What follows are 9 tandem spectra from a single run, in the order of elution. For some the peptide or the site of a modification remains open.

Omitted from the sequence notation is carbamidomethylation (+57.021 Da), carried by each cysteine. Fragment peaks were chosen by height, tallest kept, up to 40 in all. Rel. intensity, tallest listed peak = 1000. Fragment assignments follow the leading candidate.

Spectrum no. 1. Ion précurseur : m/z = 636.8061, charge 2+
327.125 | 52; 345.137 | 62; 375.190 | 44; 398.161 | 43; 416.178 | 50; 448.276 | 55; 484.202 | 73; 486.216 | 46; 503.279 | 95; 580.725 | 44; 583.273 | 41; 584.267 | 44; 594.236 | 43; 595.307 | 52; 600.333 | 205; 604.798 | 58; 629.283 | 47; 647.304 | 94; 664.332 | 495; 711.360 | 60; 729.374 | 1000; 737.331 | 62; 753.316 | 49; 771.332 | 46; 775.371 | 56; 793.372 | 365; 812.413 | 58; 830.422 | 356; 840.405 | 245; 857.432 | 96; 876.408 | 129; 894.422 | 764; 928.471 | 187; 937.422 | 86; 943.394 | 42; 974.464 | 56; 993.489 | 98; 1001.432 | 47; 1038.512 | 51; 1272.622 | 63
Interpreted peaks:
503.28 → y5
729.37 → y7
857.43 → y8
928.47 → y9
345.14 → b3
416.18 → b4
711.36 → y7-H2O
840.41 → y8-NH3
1038.51 → y10-H2O
327.13 → b3-H2O
398.16 → b4-H2O
484.20 → int PEGAE
583.27 → int PEGAEV
Shortlist:
- DTQAQPEGAEVK: 0.90
Elemental formula: C52H85N15O22 | Calculated mass: 1271.5994 Da | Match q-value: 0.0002

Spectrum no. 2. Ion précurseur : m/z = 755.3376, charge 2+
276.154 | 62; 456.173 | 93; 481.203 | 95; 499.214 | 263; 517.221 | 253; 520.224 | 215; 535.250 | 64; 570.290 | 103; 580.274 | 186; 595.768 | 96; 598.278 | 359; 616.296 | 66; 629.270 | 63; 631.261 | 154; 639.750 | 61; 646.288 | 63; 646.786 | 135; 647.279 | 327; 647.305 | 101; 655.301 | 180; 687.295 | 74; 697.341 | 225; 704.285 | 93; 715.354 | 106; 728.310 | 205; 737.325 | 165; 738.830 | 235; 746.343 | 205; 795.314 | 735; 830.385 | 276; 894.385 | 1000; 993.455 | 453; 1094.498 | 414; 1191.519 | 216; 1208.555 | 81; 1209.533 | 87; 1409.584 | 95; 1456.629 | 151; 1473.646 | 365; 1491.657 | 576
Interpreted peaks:
276.15 → y2
520.22 → y4
795.31 → y6
894.39 → y7
993.46 → y8
1094.50 → y9
1208.56 → y10
655.30 → y11++
517.22 → b5
616.30 → b6
715.35 → b7
631.26 → y5-NH3
830.39 → y7-CH4SO
1191.52 → y10-NH3
595.77 → y10-H2O++
646.29 → y11-H2O++
646.79 → y11-NH3++
499.21 → b5-H2O
598.28 → b6-H2O
697.34 → b7-H2O
746.34 → p-H2O++
Shortlist:
- EATNTVVM(ox)QEDEK: 0.99
Elemental formula: C60H100N16O27S | Calculated mass: 1508.6665 Da | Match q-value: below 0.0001

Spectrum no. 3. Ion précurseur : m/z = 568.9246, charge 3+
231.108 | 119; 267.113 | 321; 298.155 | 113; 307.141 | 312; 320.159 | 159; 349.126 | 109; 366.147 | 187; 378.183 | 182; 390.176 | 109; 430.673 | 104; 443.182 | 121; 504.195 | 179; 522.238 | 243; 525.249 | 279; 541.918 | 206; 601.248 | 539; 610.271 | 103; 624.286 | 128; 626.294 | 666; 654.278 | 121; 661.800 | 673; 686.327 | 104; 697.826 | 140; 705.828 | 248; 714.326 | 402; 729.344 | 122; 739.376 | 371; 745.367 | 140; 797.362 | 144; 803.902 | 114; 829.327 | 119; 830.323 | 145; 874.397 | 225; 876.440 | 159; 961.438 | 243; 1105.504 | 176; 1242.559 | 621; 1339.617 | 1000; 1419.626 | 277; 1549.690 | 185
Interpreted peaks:
307.14 → y2
378.18 → y3
525.25 → y4
626.29 → y5
739.38 → y6
876.44 → y7
1105.50 → y9
1242.56 → y10
1339.62 → y11
705.83 → y12++
366.15 → b3
829.33 → b7
661.80 → y11-NH3++
267.11 → a2
320.16 → int TFA
504.20 → int HNDH
601.25 → int PHNDH
714.33 → int PHNDHI
Shortlist:
- M(ox)FAPHNDHITFACK: 0.99
Elemental formula: C75H109N21O21S2 | Calculated mass: 1703.7548 Da | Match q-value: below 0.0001

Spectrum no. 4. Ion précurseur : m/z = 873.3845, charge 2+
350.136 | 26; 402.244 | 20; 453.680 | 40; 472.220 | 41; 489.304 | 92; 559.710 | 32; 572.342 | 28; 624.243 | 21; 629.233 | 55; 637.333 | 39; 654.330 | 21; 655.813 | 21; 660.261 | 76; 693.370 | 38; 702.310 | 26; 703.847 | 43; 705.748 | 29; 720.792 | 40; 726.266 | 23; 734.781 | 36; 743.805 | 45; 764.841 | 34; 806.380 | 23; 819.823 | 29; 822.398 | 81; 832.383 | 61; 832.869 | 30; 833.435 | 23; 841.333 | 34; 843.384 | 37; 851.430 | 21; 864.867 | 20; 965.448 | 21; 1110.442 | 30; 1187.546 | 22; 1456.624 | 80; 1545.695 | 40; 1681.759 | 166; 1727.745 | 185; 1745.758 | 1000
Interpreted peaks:
489.30 → y5
822.40 → y8
660.26 → b5
1110.44 → b9
629.23 → b10++
572.34 → y6-CH4SO
453.68 → b7-H2O++
734.78 → b13-H2O++
864.87 → p-NH3++
1745.76 → p
Shortlist:
- HSCQFTYADM(ox)AGTIK: 0.90
Elemental formula: C74H112N20O25S2 | Calculated mass: 1744.7549 Da | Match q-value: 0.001

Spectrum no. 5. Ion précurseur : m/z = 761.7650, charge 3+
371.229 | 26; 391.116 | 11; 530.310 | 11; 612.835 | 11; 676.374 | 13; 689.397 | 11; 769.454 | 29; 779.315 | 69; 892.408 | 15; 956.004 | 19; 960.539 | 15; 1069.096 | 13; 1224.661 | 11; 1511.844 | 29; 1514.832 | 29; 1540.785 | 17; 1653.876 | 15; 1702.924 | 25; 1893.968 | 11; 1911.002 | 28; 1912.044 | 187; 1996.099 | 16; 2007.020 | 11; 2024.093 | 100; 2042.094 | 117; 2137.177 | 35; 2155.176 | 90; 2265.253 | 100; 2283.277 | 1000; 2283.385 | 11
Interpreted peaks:
769.45 → y7
1224.66 → y11
612.84 → y11++
1702.92 → y15
2042.09 → y18
2155.18 → y19
371.23 → b3
960.54 → b8
530.31 → b9++
1514.83 → b13
1911.00 → b17
956.00 → b17++
2024.09 → b18
2137.18 → b19
1069.10 → b19++
1893.97 → b17-NH3
1996.10 → a18
2283.28 → p
689.40 → int PLHELV
Shortlist:
- KIEPLHELVPSRDPNANILK: 0.99
Elemental formula: C102H171N29O30 | Calculated mass: 2282.2747 Da | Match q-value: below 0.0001

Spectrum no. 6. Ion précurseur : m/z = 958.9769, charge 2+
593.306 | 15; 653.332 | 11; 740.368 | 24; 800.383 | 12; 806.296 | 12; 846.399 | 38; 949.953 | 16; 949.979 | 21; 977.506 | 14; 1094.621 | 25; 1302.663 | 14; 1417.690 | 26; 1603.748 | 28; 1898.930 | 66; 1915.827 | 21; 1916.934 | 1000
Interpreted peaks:
593.31 → y5
740.37 → y6
1302.66 → y11
1417.69 → y12
1603.75 → y14
949.98 → p-H2O++
Shortlist:
- VTIADDPTQHVFTVSMR: 0.90
Elemental formula: C83H133N23O27S | Calculated mass: 1915.9462 Da | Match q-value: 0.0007

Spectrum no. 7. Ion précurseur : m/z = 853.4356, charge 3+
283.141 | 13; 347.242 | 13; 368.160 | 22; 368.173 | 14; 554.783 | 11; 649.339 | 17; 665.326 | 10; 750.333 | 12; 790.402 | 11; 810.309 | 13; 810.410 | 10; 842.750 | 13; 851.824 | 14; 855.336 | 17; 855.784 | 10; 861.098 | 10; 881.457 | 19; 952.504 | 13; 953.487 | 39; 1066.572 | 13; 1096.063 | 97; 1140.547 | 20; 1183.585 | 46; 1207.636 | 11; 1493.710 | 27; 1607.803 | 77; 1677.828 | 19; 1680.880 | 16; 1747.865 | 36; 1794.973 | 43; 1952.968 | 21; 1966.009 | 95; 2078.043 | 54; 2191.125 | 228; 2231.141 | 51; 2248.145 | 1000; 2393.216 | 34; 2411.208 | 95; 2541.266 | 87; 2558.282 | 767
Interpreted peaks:
810.41 → y7
881.46 → y8
1680.88 → y15
1966.01 → y18
2191.13 → y20
1096.06 → y20++
2248.15 → y21
2411.21 → y22
368.16 → b3
1493.71 → b13
1677.83 → b15
2231.14 → y21-NH3
2393.22 → y22-H2O
283.14 → a2
2558.28 → p
Shortlist:
- FYGPQGDLLHLDHLAAFCGVSIK: 0.90
Elemental formula: C118H176N30O32S | Calculated mass: 2557.2788 Da | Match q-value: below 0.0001

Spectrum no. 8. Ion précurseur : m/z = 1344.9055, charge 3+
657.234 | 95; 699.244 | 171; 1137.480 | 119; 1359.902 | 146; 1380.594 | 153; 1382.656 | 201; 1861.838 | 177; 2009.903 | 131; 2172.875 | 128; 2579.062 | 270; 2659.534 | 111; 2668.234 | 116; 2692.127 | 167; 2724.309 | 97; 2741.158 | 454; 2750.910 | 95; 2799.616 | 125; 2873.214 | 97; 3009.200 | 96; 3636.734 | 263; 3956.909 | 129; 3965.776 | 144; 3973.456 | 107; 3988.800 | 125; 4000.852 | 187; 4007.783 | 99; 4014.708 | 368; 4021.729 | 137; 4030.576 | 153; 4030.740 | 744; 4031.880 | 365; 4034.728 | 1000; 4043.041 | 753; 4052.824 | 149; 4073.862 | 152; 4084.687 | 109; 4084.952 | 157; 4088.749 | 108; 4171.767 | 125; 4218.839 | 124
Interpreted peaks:
1861.84 → y17
Shortlist:
- VCLDGGQWSGTEPQCYADFTYDTPEEASEAFSSSLK: 0.60
- something else: 0.40

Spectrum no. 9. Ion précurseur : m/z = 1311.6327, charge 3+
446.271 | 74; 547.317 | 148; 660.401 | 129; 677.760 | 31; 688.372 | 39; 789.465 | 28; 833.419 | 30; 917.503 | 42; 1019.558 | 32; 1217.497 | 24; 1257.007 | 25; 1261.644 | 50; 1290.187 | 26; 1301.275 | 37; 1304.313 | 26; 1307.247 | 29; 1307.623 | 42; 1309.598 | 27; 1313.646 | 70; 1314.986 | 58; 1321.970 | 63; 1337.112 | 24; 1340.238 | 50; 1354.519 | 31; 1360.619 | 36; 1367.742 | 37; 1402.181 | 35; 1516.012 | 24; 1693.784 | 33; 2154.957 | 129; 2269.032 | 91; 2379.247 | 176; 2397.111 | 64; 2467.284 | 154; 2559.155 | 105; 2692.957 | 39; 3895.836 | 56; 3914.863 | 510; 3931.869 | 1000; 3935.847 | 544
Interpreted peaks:
446.27 → y4
547.32 → y5
660.40 → y6
917.50 → y8
1261.64 → y11
833.42 → y14++
2379.25 → y20
1290.19 → y22++
1354.52 → b12
2154.96 → b19
2559.16 → b22
Shortlist:
- M(ox)PYGCGEQNMAVLSPNIYILQYLENTEQLTSAIR: 0.55
- MPYGCGEQNM(ox)AVLSPNIYILQYLENTEQLTSAIR: 0.30
Positional isomers that this scan does not fully resolve.

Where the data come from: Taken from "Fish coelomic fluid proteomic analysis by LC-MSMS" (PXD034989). The sample was digested using trypsin. Spectra were acquired on timsTOF Pro.